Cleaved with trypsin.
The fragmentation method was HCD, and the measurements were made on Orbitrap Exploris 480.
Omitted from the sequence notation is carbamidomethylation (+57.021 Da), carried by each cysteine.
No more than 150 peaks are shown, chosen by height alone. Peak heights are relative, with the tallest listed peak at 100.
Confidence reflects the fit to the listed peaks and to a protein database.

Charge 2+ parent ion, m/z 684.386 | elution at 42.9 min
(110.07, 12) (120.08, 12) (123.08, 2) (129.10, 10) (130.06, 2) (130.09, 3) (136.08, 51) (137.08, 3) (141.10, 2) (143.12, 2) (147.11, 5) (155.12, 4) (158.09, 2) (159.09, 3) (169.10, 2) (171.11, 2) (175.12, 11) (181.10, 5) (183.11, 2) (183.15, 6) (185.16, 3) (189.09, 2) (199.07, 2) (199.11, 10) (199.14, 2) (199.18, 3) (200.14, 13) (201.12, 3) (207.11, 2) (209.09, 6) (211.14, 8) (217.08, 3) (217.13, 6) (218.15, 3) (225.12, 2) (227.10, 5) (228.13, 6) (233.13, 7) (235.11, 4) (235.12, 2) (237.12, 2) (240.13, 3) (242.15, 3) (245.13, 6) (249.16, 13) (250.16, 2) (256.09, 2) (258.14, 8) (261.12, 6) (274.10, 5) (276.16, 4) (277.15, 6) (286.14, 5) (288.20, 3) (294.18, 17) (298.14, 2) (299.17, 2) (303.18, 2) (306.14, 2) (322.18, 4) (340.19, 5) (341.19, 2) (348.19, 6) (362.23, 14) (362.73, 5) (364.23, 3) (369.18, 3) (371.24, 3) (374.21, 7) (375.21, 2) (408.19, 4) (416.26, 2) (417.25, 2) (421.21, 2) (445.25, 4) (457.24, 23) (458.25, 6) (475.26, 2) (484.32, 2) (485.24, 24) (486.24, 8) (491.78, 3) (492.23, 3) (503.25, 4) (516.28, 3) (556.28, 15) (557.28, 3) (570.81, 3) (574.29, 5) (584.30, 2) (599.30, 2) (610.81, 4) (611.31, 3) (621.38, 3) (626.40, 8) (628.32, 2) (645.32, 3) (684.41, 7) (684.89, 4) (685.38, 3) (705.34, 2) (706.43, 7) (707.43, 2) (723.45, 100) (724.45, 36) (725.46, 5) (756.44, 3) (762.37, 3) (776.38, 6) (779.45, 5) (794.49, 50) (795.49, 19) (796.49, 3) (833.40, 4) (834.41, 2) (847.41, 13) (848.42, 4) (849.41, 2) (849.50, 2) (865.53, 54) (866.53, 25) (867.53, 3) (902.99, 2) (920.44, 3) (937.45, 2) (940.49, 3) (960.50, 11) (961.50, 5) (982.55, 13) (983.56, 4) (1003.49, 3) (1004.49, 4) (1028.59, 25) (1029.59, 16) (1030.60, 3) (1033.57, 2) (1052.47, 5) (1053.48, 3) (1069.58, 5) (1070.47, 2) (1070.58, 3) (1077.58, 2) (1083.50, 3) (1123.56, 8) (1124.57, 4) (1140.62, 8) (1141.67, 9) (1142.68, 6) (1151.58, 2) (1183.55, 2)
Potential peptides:
1) EPLYAAPPLLQR (0.99)
Modified residues: none
Formula: C64H102N16O17
Intensity explained: 60%
Bonds covered: 9 of 11
Peak labels: 723.45 [y6+], 865.53 [y8+], 136.08 [imm Y], 794.49 [y7+], 724.45 [y6+ M+1], 866.53 [y8+ M+1], 1028.59 [y9+], 485.24 [b4-H2O+], 795.49 [y7+ M+1], 1029.59 [y9+ M+1], 556.28 [b5-H2O+], 362.23 [y6++], 249.16 [internal LY-CO], 175.12 [y1+], 199.11 [a2+], 1141.67 [y10+], 626.40 [y5+], 486.24 [b4-H2O+ M+1], 211.14 [internal PL], 374.21 [internal PLY], 706.43 [y6-NH3+], 183.15 [internal PL-CO], 277.15 [internal LY], 209.09 [b2-H2O+], 348.19 [internal LYA], 362.73 [y6++ M+1], 340.19 [b3+], 574.29 [b5+], 227.10 [b2+], 725.46 [y6+ M+2], 445.25 [internal PLYA], 235.11 [internal YA], 322.18 [b3-H2O+], 503.25 [b4+], 137.08 [imm Y M+1], 867.53 [y8+ M+2], 557.28 [b5-H2O+ M+1], 240.13 [internal AAP], 516.28 [internal PLYAA], 645.32 [b6+], 242.15 [internal LQ], 796.49 [y7+ M+2], 1030.60 [y9+ M+2], 250.16 [internal LY-CO M+1], 707.43 [y6-NH3+ M+1], 475.26 [a4+], 158.09 [y1-NH3+], 416.26 [y3+], 306.14 [internal YAA], 141.10 [internal AP-CO], 303.18 [y2+], 169.10 [internal AP], 207.11 [internal YA-CO], 375.21 [internal PLY M+1]